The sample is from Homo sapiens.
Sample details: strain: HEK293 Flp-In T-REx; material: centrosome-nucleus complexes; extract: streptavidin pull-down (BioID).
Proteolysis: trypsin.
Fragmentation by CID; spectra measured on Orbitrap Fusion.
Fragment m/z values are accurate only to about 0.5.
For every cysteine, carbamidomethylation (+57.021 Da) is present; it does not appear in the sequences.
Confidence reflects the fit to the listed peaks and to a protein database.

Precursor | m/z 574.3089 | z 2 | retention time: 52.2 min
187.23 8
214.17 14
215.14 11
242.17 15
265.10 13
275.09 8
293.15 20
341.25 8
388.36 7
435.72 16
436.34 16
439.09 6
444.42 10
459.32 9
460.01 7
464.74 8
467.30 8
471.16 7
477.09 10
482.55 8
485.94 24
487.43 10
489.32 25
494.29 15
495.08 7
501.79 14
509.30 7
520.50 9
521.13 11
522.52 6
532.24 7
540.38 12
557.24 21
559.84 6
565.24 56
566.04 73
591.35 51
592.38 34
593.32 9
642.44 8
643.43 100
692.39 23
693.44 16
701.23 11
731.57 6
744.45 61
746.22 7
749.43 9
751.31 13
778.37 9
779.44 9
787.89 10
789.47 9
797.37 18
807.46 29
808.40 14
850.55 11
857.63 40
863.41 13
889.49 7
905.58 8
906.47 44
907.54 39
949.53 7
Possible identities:
#1 QIVDTPPHVAA	high, 99%
Modified residues: none
Elemental formula: C51H82N14O16
Calculated monoisotopic mass: 1146.6033 Da
Error: -0.1 ppm
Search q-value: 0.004
Taxon: Homo sapiens
Matched peaks: 214.17 = a2, 242.17 = b2, 341.25 = b3, 439.09 = b4-NH3, 494.29 = y5, 540.38 = b5-NH3, 557.24 = b5, 565.24 = parent-H2O++, 591.35 = y6, 692.39 = y7, 751.31 = b7, 807.46 = y8, 808.40 = y8 M+1, 889.49 = y9-NH3, 906.47 = y9